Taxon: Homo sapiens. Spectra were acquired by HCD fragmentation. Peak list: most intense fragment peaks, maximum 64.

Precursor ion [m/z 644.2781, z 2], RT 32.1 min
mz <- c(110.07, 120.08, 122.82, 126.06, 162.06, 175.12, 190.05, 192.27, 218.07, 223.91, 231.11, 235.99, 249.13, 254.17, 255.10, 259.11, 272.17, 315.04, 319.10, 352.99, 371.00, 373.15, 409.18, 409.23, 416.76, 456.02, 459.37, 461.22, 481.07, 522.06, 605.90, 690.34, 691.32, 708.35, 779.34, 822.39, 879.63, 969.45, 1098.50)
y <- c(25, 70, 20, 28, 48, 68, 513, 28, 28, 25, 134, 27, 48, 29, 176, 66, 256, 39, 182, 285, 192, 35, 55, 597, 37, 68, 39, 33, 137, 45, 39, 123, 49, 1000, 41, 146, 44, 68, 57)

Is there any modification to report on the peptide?
Affirmative: acetylation on the N-terminus and oxidation on M1.

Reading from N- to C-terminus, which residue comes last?
Arginine (R).

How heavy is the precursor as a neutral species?
It comes to 1286.542 Da, via (m/z − 1.00728) × 2.

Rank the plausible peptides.
[Acetyl]-M[Oxidation]EFNPSDHPR 99%

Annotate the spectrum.
110.07 Imm-H, 120.08 Imm-F, 162.06 a1, 175.12 y1, 190.05 b1, 255.10 b2-CH4SO, 272.17 y2, 319.10 b2, 409.23 y3, 690.34 y6-H2O, 691.32 y6-NH3, 708.35 y6, 822.39 y7, 969.45 y8, 1098.50 y9

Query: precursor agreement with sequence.
Using the theoretical m/z of 644.2748, one obtains an error of +5.2 ppm.

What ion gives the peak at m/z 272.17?
The peak at m/z 272.17 belongs to y2, i.e. the last 2 residues (PR), charge 1+.

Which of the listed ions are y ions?
y1, y2, y3, y6, y7, y8 and y9.

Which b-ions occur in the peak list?
b1 and b2.